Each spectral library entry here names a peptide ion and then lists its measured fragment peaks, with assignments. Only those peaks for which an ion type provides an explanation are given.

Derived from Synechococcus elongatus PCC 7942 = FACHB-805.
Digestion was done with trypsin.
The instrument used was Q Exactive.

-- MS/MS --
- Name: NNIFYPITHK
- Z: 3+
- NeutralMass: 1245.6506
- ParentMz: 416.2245
ProductMz;intensity;label
110.072;30;imm(H)
120.081;69;imm(F)
129.102;15;y1-18
130.086;8;y1-17
136.076;100;imm(Y)
147.113;10;y1
183.149;11;PI-28 internal
201.098;4;a2
211.119;5;TH-28 internal
211.144;4;PI internal
212.066;11;b2-17
229.093;37;b2
233.165;8;IF-28 internal
239.114;30;TH internal
261.160;4;IF internal
266.161;15;y2-18
284.172;21;y2
289.176;7;y5-18(2+)
298.182;12;y5(2+)
312.191;4;PIT internal
314.182;3;a3
325.150;7;b3-17
342.177;18;b3
367.209;6;y3-18
379.714;5;y6(2+)
385.219;27;y3
449.250;5;PITH internal
480.292;4;y4-18
498.304;10;y4
577.344;7;y5-18
595.356;30;y5
758.420;5;y6
Estimated confidence: 0.99

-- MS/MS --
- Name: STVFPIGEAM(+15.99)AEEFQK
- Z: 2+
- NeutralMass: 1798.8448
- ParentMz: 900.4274
ProductMz;intensity;label
101.071;5;imm(Q)
102.055;4;imm(E)
120.081;45;imm(F)
129.102;9;y1-18
130.086;4;y1-17
147.113;9;y1
161.092;5;a2
171.076;24;b2-18
173.128;4;TV-28 internal
183.149;40;PI-28 internal
189.087;24;b2
201.087;4;EA internal
201.123;4;TV internal
211.144;15;PI internal
217.133;9;FP-28 internal
219.080;5;AM(+15.99) internal
245.128;11;FP internal
257.161;4;y2-18
258.108;5;GEA internal
258.144;8;y2-17
268.165;6;PIG internal
270.145;100;b3-18
275.171;5;y2
276.134;7;FQ internal
288.155;24;b3
397.208;8;PIGE internal
405.143;3;GEAM(+15.99) internal
422.240;12;y3
468.245;3;PIGEA internal
533.271;3;y4-18
551.283;11;y4
615.279;3;PIGEAM(+15.99) internal
680.325;5;y5
683.322;12;y12(2+)
751.363;10;y6
834.398;6;y7-64
898.397;5;y7
905.434;9;y8-64
969.432;7;y8
1091.498;19;y10-64
1155.498;18;y10
1268.582;5;y11
1301.635;25;y12-64
1365.632;16;y12
Estimated confidence: 0.99

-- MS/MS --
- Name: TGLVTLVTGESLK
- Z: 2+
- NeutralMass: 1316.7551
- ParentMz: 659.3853
ProductMz;intensity;label
102.055;7;imm(E)
129.102;9;y1-18
130.086;8;y1-17
131.082;12;a2
141.066;6;b2-18
143.118;34;GL-28 internal
147.113;15;y1
159.076;57;b2
171.113;19;GL internal
173.128;16;VT-28 internal
183.113;8;VT-18 internal
185.165;20;LV-28 internal
187.071;7;GE internal
187.144;12;TL-28 internal
201.123;26;VT internal
213.159;9;LV internal
215.139;18;TL internal
244.165;7;a3
254.149;8;b3-18
258.145;7;VTG internal
260.197;6;y2
272.160;100;b3
274.103;10;GES internal
288.119;8;TGE internal
296.197;14;LVT-18 internal
314.207;17;LVT internal
343.234;11;a4
347.228;29;y3
371.228;11;b4
375.148;6;TGES internal
454.265;9;b5-18
533.292;27;y5
634.340;47;y6
733.409;48;y7
846.492;28;y8
947.539;69;y9
1046.608;27;y10
Estimated confidence: 0.99

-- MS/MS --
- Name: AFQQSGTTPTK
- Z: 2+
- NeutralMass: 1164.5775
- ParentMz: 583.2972
ProductMz;intensity;label
101.071;47;imm(Q)
120.081;100;imm(F)
129.102;12;y1-18
130.086;10;y1-17
141.066;5;GT-18 internal
147.113;18;y1
159.076;18;GT internal
171.112;6;TP-28 internal
191.118;67;a2
199.108;10;TP internal
219.113;17;b2
230.149;4;y2-18
248.160;12;y2
257.124;7;QQ internal
276.134;12;FQ internal
327.200;7;y3-18
345.213;68;y3
347.172;8;b3
446.260;13;y4
465.238;15;y9-18(2+)
604.331;12;y6
691.362;35;y7
801.407;4;y8-18
802.393;15;y8-17
819.420;14;y8
930.451;14;y9-17
947.477;6;y9
Estimated confidence: 0.99